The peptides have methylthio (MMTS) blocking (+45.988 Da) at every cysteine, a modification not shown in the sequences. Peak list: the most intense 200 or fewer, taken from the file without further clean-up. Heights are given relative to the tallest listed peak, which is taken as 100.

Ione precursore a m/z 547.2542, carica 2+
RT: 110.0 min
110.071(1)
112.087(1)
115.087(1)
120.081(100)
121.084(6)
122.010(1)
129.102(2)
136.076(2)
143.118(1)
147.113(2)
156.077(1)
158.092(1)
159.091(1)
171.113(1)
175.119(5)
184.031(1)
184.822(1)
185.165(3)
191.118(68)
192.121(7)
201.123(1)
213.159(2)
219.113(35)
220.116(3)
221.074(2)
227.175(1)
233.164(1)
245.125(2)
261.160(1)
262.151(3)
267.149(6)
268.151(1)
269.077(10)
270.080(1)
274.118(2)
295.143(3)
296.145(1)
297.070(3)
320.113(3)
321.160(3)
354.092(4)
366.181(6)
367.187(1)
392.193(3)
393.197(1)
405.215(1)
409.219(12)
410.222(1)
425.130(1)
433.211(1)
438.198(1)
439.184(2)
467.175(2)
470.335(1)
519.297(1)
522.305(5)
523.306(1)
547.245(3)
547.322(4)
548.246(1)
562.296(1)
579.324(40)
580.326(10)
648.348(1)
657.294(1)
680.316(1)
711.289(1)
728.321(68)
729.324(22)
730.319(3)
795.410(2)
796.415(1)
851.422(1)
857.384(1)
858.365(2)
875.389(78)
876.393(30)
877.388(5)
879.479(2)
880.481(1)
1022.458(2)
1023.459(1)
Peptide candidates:
1. AFFCGIFSR: 99%
PTMs: only the fixed ones
Elemental formula: C51H72N12O11S2
Intensity explained: 91%
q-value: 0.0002
Protein match: 3-keto-steroid reductase/17-beta-hydroxysteroid dehydrogenase 7 (Hsd17b7, Q62904)
Neutral mass: 1092.494 Da
Residues the ladder does not order: none
Annotated peaks: 112.087 is imm(R-NH3), 120.081 is imm(F), 121.084 is imm(F) isotope, 143.118 is internal-GI-CO, 158.092 is y1-NH3, 171.113 is internal-GI, 175.119 is y1, 191.118 is a2, 192.121 is a2 isotope, 219.113 is b2, 220.116 is b2 isotope, 233.164 is internal-IF-CO, 245.125 is y2-NH3, 261.160 is internal-IF, 262.151 is y2, 267.149 is internal-FF-CO, 268.151 is internal-FF-CO isotope, 269.077 is internal-FC-CO, 270.080 is internal-FC-CO isotope, 295.143 is internal-FF, 296.145 is internal-FF isotope, 297.070 is internal-FC, 354.092 is internal-FCG, 366.181 is b3, 367.187 is b3 isotope, 392.193 is y3-NH3, 393.197 is y3-NH3 isotope, 405.215 is internal-GIFS, 409.219 is y3, 410.222 is y3 isotope, 438.198 is y7++, 467.175 is internal-FCGI, 522.305 is y4, 523.306 is y4 isotope, 562.296 is y5-NH3, 579.324 is y5, 580.326 is y5 isotope, 711.289 is y6-NH3, 728.321 is y6, 729.324 is y6 isotope, 857.384 is y7-H2O, 858.365 is y7-NH3, 875.389 is y7, 876.393 is y7 isotope, 1022.458 is y8, 1023.459 is y8 isotope

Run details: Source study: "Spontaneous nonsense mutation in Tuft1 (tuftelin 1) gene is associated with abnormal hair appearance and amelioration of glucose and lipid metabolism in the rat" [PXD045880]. The sample comes from Rattus norvegicus. Recorded for this sample: strain: BXH6 recombinant inbred; material: liver; genotype: wild type. Cleavage enzyme: trypsin. Recorded with HCD fragmentation (instrument: Orbitrap Exploris 480).